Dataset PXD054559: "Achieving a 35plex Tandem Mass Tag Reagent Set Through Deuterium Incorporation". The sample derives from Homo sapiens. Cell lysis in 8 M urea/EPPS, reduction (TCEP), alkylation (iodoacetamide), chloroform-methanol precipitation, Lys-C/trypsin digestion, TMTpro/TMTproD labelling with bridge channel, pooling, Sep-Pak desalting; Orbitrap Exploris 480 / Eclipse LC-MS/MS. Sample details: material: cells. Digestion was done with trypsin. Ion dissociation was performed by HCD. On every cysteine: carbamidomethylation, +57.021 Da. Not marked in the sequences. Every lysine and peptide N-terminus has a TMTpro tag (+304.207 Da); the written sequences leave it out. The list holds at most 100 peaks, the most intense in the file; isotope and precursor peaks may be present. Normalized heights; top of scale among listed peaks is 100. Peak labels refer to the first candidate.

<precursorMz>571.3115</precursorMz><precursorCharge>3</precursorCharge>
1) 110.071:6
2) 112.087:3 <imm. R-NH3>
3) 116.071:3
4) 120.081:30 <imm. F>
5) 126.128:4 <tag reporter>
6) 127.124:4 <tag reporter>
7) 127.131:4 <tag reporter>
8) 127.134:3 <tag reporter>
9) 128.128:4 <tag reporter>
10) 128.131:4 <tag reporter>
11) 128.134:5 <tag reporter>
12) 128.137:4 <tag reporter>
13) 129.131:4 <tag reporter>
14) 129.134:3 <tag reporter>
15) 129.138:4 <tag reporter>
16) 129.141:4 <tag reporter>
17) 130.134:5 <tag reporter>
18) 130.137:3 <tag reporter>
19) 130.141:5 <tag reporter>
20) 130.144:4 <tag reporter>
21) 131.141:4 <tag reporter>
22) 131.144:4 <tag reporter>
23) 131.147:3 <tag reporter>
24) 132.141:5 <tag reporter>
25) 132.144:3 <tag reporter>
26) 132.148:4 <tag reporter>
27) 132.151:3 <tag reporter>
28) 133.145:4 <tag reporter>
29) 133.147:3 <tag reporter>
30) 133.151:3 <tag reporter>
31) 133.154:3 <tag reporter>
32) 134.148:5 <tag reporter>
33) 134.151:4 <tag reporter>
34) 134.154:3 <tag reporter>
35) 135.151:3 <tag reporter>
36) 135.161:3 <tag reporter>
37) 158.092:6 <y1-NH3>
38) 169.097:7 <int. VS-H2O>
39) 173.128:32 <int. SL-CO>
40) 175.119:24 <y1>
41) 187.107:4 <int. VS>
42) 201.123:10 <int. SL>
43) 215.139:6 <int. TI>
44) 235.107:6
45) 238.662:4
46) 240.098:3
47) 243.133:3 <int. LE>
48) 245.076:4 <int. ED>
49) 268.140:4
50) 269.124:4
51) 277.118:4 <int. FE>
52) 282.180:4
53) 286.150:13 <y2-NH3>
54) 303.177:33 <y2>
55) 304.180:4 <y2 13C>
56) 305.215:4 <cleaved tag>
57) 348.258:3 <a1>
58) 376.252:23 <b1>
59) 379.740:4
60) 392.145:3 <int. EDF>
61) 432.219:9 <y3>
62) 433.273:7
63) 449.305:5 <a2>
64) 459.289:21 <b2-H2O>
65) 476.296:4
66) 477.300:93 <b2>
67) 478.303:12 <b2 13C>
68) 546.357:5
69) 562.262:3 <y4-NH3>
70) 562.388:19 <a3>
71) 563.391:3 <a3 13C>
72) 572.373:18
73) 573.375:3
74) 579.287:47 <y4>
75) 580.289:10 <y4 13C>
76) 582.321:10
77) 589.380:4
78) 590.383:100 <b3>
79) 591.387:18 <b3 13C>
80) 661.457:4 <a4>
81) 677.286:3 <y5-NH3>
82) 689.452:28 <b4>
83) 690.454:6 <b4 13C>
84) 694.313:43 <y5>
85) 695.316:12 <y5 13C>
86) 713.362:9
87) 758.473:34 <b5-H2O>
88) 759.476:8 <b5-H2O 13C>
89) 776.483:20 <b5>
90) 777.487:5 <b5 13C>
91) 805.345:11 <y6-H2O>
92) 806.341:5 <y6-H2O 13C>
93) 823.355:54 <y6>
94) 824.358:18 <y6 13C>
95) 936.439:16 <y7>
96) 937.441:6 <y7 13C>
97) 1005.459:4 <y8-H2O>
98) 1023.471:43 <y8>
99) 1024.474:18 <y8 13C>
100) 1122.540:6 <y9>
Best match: ATIVSLEDFEQR (0.99)
Formula: C69[13C]7H123N17[15N]2O25
Monoisotopic mass: 1710.9113 Da
Explained intensity: 91%
Cleavages seen: 11 of 11
Protein match: Nuclear distribution protein nudE-like 1 (NDEL1, Q9GZM8)
Location: 131-142
Taxon: Homo sapiens
Measured neutral mass: 1710.913 Da